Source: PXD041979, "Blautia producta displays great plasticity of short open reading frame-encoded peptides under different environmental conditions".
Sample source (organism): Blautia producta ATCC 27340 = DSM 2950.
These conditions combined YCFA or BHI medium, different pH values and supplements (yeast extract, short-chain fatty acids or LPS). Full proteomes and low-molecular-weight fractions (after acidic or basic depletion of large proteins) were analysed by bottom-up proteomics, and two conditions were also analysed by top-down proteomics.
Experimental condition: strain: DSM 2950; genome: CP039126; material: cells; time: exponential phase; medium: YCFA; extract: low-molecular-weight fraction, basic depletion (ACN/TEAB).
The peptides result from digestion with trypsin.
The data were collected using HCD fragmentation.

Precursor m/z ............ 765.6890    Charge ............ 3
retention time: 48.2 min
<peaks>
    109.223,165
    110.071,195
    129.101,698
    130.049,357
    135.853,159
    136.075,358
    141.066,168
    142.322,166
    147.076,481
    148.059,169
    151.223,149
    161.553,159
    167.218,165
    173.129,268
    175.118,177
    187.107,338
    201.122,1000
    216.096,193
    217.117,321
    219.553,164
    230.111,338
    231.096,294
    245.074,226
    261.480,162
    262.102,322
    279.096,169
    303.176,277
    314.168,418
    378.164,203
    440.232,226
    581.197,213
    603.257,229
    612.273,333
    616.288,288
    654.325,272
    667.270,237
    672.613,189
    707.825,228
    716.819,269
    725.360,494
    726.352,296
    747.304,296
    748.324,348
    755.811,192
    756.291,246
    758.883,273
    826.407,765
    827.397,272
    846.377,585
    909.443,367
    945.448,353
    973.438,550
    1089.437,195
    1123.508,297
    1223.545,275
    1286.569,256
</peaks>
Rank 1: TEKEDGSVVYDVM(ox)TADVHQR
Confidence: secure, 99%
Molecular formula: C95H151N27O37S | Calculated monoisotopic mass: 2294.0485 Da | Precursor error: -1.4 ppm | Intensity explained: 39% | Protein: Uncharacterized protein (GXM18_23005, A0ABX6JD32) | Location: 51-70 | Protein's organism: Blautia producta | Measured neutral mass: 2294.045 Da
Peaks accounted for: {"Imm-H": 110.07, "Imm-Y": 136.08, "y1": 175.12, "b2": 231.10, "y2": 303.18, "internal VYD": 378.16, "y3": 440.23, "b5": 603.26, "b11²⁺": 612.27, "y5": 654.33, "y12-NH3²⁺": 716.82, "y6": 725.36, "b7": 747.30, "y7": 826.41, "b8": 846.38, "y8-CH4SO": 909.44, "b9": 945.45, "y8": 973.44, "b11": 1223.55}